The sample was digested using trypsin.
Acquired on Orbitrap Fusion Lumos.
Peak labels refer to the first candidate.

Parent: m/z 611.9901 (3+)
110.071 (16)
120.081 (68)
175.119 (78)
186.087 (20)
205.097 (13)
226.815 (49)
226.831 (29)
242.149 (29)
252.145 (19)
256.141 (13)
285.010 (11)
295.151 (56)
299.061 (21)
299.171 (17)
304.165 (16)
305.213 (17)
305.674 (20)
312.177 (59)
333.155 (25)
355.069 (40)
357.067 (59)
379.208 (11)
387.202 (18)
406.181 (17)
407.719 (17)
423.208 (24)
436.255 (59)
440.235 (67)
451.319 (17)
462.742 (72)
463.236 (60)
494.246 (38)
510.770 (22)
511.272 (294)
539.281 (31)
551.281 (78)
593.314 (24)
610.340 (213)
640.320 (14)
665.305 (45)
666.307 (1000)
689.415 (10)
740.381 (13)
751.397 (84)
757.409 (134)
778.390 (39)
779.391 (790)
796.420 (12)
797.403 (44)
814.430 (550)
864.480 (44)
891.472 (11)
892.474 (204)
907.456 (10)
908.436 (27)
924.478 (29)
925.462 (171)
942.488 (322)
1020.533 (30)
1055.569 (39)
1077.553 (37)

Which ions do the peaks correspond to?
175.119 = y1, 312.177 = y2, 440.235 = y3, 511.272 = y4, 256.141 = y4^2+, 610.340 = y5, 305.674 = y5^2+, 757.409 = y6, 379.208 = y6^2+, 814.430 = y7, 407.719 = y7^2+, 942.488 = y8, 1055.569 = y9, 436.255 = b1, 551.281 = b2, 666.307 = b3, 779.391 = b4, 892.474 = b5, 1020.533 = b6, 1077.553 = b7, 295.151 = y2-NH3, 423.208 = y3-NH3, 494.246 = y4-NH3, 593.314 = y5-NH3, 740.381 = y6-NH3, 797.403 = y7-NH3, 925.462 = y8-NH3, 463.236 = y8-NH3^2+, 751.397 = a4, 864.480 = a5, 186.087 = internal QG, 205.097 = internal GF, 242.149 = internal LQ, 299.171 = internal LQG, 304.165 = internal GFV, 333.155 = internal QGF, 110.071 = imm H, 120.081 = imm F, 305.213 = whole tag

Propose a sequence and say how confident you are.
(tmtpro)-MDDLLQGFVAQHR (secure)

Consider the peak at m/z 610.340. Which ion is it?
The peak at m/z 610.340 is the ion y5, which here means the last 5 residues (VAQHR), charge 1+.

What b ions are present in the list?
b1, b2, b3, b4, b5, b6 and b7.